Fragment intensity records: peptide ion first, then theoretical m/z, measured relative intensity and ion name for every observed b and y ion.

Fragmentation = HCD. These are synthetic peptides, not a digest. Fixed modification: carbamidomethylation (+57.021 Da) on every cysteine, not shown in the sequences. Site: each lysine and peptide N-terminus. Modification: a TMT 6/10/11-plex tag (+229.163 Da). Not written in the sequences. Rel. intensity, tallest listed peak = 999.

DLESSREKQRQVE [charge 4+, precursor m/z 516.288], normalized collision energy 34
BEGIN PEAKS
1. 148.06 (200) y1
2. 345.20 (400) b1
3. 458.28 (400) b2
4. 492.61 (999) y10+++
5. 508.81 (200) y6++
6. 511.29 (100) b9+++
7. 563.32 (200) b10+++
8. 573.33 (500) y7++
9. 587.32 (400) b3
END PEAKS

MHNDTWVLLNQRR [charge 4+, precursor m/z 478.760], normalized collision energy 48
BEGIN PEAKS
1. 175.12 (589) y1
2. 249.64 (190) b2++
3. 287.16 (20) y4++
4. 306.66 (210) b3++
5. 331.22 (70) y2
6. 343.71 (80) y5++
7. 361.21 (999) b1
8. 362.22 (130) y8+++
9. 364.17 (220) b4++
10. 400.25 (120) y6++
11. 414.70 (40) b5++
12. 449.78 (150) y7++
13. 459.28 (30) y3
14. 498.27 (340) b2
15. 542.82 (50) y8++
16. 573.32 (50) y4
17. 593.35 (50) y9++
18. 612.31 (40) b3
19. 686.41 (30) y5
20. 727.34 (80) b4
21. 799.49 (30) y6
22. 828.39 (20) b5
END PEAKS

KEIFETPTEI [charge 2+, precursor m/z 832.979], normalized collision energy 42
BEGIN PEAKS
1. 132.10 (70) y1
2. 261.14 (40) y2
3. 362.19 (70) y3
4. 459.24 (120) y4
5. 553.34 (999) b5++
6. 587.43 (260) b1
7. 603.86 (320) b6++
8. 652.39 (40) b7++
9. 702.91 (20) b8++
10. 716.47 (400) b2
11. 829.55 (200) b3
12. 976.62 (160) b4
13. 1105.67 (220) b5
14. 1206.71 (50) b6
END PEAKS

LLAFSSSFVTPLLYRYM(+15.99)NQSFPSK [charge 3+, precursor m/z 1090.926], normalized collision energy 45
BEGIN PEAKS
1. 343.25 (999) b1
2. 376.28 (380) y1
3. 456.34 (719) b2
4. 463.31 (80) y2
5. 527.38 (599) b3
6. 560.36 (559) y3
7. 674.44 (250) b4
8. 707.43 (110) y4
9. 761.48 (140) b5
10. 794.46 (40) y5
11. 848.51 (160) b6
12. 935.54 (150) b7
13. 1036.56 (60) y7
14. 1082.61 (100) b8
15. 1181.68 (100) b9
16. 1282.72 (80) b10
END PEAKS

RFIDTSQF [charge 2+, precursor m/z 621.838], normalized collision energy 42
BEGIN PEAKS
1. 166.09 (240) y1
2. 294.14 (20) y2
3. 381.23 (999) b4++
4. 386.27 (140) b1
5. 431.75 (70) b5++
6. 475.27 (100) b6++
7. 533.34 (60) b2
8. 539.30 (60) b7++
9. 646.42 (40) b3
10. 761.45 (280) b4
11. 862.50 (40) b5
12. 949.53 (50) b6
END PEAKS

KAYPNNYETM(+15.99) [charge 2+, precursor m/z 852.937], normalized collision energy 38
BEGIN PEAKS
1. 166.05 (410) y1
2. 267.10 (430) y2
3. 516.82 (440) b5++
4. 573.84 (999) b6++
5. 587.43 (320) b1
6. 655.37 (270) b7++
7. 658.47 (280) b2
8. 719.89 (240) b8++
9. 770.41 (30) b9++
10. 821.53 (300) b3
11. 1032.62 (60) b5
12. 1146.67 (100) b6
13. 1309.73 (20) b7
14. 1438.77 (10) b8
END PEAKS

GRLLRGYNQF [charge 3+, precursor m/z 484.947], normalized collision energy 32
BEGIN PEAKS
1. 166.09 (369) y1
2. 222.15 (200) b2++
3. 278.69 (15) b3++
4. 294.14 (15) y2
5. 413.28 (77) b5++
6. 441.80 (61) b6++
7. 523.33 (292) b7++
8. 580.35 (999) b8++
9. 644.38 (338) b9++
10. 897.46 (46) y7
11. 1010.54 (77) y8
END PEAKS

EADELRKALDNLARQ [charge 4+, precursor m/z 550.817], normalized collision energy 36
BEGIN PEAKS
1. 147.08 (38) y1
2. 374.21 (38) y3
3. 509.65 (999) y11+++
4. 533.98 (730) b10+++
5. 545.28 (538) b3
6. 552.66 (653) y12+++
7. 571.99 (230) b11+++
8. 601.34 (307) y5
9. 609.68 (115) b12+++
10. 614.68 (38) y14+++
11. 629.38 (77) y9++
12. 633.36 (230) b13+++
13. 674.32 (423) b4
14. 685.40 (38) b14+++
15. 716.37 (77) y6
END PEAKS

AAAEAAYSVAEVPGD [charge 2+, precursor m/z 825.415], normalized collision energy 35
BEGIN PEAKS
1. 134.04 (20) y1
2. 191.07 (30) y2
3. 288.12 (999) y3
4. 301.21 (50) b1
5. 372.24 (60) b2
6. 387.19 (60) y4
7. 443.28 (70) b3
8. 572.32 (220) b4
9. 643.36 (460) b5
10. 714.40 (779) b6
11. 877.46 (260) b7
12. 964.49 (270) b8
13. 1063.56 (70) b9
14. 1134.60 (140) b10
15. 1263.64 (180) b11
16. 1362.71 (30) b12
END PEAKS

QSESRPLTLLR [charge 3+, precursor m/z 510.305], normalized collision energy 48
BEGIN PEAKS
1. 175.12 (999) y1
2. 288.20 (110) y2
3. 356.74 (30) y6++
4. 358.23 (420) b1
5. 401.29 (100) y3
6. 409.22 (140) b5++
7. 434.79 (10) y7++
8. 445.26 (320) b2
9. 457.75 (20) b6++
10. 478.31 (90) y8++
11. 502.33 (240) y4
12. 514.29 (80) b7++
13. 564.81 (80) b8++
14. 574.30 (320) b3
15. 586.34 (30) y10++
16. 615.42 (130) y5
17. 621.36 (10) b9++
18. 661.34 (100) b4
19. 712.47 (410) y6
20. 1171.68 (20) y10
END PEAKS

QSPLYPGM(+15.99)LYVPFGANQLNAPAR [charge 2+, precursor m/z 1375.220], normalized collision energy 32
BEGIN PEAKS
1. 175.12 (34) y1
2. 343.21 (80) y3
3. 358.23 (310) b1
4. 414.25 (57) y4
5. 445.26 (425) b2
6. 528.29 (46) y5
7. 542.31 (11) b3
8. 641.37 (34) y6
9. 655.40 (425) b4
10. 769.43 (23) y7
11. 818.46 (999) b5
12. 883.47 (34) y8
13. 915.51 (23) b6
14. 954.51 (11) y9
15. 966.49 (46) y18++
16. 972.54 (34) b7
17. 1011.53 (57) y10
18. 1048.03 (23) y19++
19. 1119.57 (23) b8
20. 1153.09 (23) y21++
21. 1158.60 (11) y11
22. 1196.61 (11) y22++
23. 1232.65 (23) b9
24. 1255.65 (528) y12
25. 1354.72 (69) y13
26. 1395.72 (46) b10
27. 1494.79 (80) b11
28. 1517.79 (46) y14
29. 1630.87 (23) y15
30. 1931.98 (46) y18
END PEAKS

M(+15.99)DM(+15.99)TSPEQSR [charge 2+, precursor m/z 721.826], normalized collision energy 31
BEGIN PEAKS
1. 175.12 (444) y1
2. 262.15 (148) y2
3. 377.21 (333) b1
4. 390.21 (999) y3
5. 492.23 (851) b2
6. 616.30 (629) y5
7. 703.34 (962) y6
8. 740.32 (148) b4
9. 804.38 (259) y7
10. 827.35 (555) b5
11. 951.42 (888) y8
12. 1053.44 (333) b7
13. 1066.45 (296) y9
14. 1181.50 (111) b8
15. 1268.53 (111) b9
END PEAKS

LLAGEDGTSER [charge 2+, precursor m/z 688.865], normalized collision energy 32
BEGIN PEAKS
1. 175.12 (440) y1
2. 304.16 (30) y2
3. 343.25 (470) b1
4. 391.19 (30) y3
5. 456.34 (340) b2
6. 492.24 (20) y4
7. 527.38 (240) b3
8. 549.26 (999) y5
9. 584.40 (70) b4
10. 664.29 (140) y6
11. 713.44 (180) b5
12. 793.33 (30) y7
13. 828.47 (629) b6
14. 850.35 (200) y8
15. 885.49 (80) b7
16. 921.39 (330) y9
17. 986.54 (100) b8
18. 1034.47 (410) y10
19. 1073.57 (60) b9
20. 1202.61 (180) b10
END PEAKS